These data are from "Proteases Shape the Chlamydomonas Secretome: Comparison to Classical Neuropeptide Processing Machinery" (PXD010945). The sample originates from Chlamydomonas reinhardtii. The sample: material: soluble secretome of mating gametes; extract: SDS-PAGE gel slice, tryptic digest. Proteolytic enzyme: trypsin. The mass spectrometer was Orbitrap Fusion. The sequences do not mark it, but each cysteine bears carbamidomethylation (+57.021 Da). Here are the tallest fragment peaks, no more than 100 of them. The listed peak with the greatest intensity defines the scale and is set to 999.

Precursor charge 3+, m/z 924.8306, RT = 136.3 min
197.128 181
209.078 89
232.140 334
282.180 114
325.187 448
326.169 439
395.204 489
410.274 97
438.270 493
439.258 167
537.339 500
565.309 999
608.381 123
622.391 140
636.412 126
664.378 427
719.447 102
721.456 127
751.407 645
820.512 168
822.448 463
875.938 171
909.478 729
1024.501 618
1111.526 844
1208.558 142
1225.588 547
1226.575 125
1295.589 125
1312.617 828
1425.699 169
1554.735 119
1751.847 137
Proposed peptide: ALPLNLVVTTPVELSNSDSASVGLYGR (confidence 99%)
Molecular formula: C122H202N32O41 | Error: -0.2 ppm | Share of listed intensity explained: 93% | Backbone bonds with an ion: 17 of 26 | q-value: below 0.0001 | Taxon: Chlamydomonas reinhardtii | Measured neutral mass: 2771.470 Da
Matched peaks:
- internal-PV, 197.128
- y2, 232.140
- b3, 282.180
- internal-PLN, 325.187
- internal-PVE, 326.169
- y3, 395.204
- internal-LPLN, 438.270
- internal-PVEL, 439.258
- internal-PLNLV, 537.339
- y5, 565.309
- b6, 622.391
- internal-PLNLVV, 636.412
- y6, 664.378
- b7, 721.456
- y7, 751.407
- y8, 822.448
- y17++, 875.938
- y9, 909.478
- y10, 1024.501
- y11, 1111.526
- y12-NH3, 1208.558
- y12, 1225.588
- y13-NH3, 1295.589
- y13, 1312.617
- y14, 1425.699
- y15, 1554.735